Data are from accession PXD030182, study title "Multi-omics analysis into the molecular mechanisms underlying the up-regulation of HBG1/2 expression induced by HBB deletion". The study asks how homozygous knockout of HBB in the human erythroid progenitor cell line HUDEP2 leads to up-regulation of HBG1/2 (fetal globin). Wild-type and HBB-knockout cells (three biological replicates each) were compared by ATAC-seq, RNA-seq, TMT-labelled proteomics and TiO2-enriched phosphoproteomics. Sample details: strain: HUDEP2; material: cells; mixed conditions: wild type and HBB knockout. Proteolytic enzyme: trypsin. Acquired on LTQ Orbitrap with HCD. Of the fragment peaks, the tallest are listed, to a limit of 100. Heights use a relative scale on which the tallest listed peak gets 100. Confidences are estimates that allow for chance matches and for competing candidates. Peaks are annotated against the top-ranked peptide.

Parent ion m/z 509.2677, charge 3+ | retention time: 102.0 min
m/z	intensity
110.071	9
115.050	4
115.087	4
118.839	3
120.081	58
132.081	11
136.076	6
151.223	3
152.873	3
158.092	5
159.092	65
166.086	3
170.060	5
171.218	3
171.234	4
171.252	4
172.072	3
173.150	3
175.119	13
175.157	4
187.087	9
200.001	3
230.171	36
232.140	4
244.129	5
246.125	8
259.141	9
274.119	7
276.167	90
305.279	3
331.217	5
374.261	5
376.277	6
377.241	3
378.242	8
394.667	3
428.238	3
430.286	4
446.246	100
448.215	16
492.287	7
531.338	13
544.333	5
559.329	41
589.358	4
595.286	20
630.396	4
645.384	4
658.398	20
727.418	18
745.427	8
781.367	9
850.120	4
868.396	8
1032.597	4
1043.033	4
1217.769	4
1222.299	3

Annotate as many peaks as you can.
[(120.081, "imm(F)"), (158.092, "y1-NH3"), (159.092, "imm(W)"), (175.119, "y1"), (230.171, "whole tag"), (246.125, "SW-CO internal"), (259.141, "y2-NH3"), (274.119, "SW internal"), (276.167, "y2"), (331.217, "b1"), (428.238, "b2-H2O"), (446.246, "b2"), (448.215, "y4"), (531.338, "a3"), (559.329, "b3"), (595.286, "y5"), (658.398, "b4"), (727.418, "b5-H2O"), (745.427, "b5"), (781.367, "y6"), (868.396, "y7")]

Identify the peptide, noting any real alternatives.
- (tmt)-TDIVSWFGDTR - 0.99

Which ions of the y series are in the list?
y1, y2, y4, y5, y6 and y7.

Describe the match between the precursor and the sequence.
The mass error is +2.4 ppm, as the calculated m/z is 509.2665.

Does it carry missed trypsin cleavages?
No missed sites.